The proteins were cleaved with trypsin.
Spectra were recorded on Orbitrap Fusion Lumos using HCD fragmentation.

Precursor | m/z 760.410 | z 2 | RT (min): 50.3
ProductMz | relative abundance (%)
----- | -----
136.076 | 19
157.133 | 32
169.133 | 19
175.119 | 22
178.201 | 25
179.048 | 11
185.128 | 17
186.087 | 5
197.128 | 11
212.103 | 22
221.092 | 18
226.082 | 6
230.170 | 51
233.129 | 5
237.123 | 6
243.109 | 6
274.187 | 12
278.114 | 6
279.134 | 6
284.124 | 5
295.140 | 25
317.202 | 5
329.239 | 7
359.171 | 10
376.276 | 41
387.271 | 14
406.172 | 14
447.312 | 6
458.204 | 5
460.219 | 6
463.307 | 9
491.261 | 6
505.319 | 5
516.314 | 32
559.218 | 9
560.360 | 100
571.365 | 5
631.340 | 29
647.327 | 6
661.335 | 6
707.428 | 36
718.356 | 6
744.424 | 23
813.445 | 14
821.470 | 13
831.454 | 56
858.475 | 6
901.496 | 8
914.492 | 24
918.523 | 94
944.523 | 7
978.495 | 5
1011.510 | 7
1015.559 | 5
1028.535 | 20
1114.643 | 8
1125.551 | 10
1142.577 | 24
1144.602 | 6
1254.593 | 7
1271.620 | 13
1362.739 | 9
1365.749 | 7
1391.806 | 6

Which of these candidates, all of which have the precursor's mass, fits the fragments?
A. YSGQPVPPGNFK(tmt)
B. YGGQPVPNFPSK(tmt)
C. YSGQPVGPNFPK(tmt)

Answer B: YGGQPVPNFPSK(tmt). Matching the b and y ions to the spectrum gives 1 for A, 10 for B and 1 for C.

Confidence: confident, 99%
Peak labels:
y1 376.276
y2 463.307
y3 560.360
y4 707.428
y5 821.470
y6 918.523
y8 1114.643
b2 221.092
b3 278.114
b4 406.172
y6-NH3 901.496
internal GGQ 243.109
internal PNF 359.171
imm Y 136.076
cleaved tag 230.170